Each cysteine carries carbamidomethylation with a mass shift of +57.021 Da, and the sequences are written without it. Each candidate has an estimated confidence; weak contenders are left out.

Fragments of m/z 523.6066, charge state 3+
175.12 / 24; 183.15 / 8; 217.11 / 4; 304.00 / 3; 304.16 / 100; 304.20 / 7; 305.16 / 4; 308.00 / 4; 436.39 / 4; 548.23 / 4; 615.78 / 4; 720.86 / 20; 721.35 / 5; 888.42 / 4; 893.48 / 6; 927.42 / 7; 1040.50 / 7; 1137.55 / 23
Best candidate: KPLGERPKDEDER
P(correct): 0.99
Mods: none; Molecular formula: C65H109N21O24; Mass error: +1.6 ppm; Bonds covered: 6 of 12; From protein: La-related protein 7 (LARP7, Q4G0J3); Position in protein: 113-125; Residues whose order the peaks leave open: P2-L3, G4-R6, P7-D9, E10-D11
Fragment ions: y1 at 175.12, y2 at 304.16, y4 at 548.23, y10++ at 615.78, y12++ at 720.86, y7 at 888.42

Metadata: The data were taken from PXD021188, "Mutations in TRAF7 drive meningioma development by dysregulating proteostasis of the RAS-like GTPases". Organism of origin: Homo sapiens. Sample details: material: primary meningeal cells; extract: tryptic digest, total proteome. Proteins were digested with trypsin. Analysis was carried out on Q Exactive HF.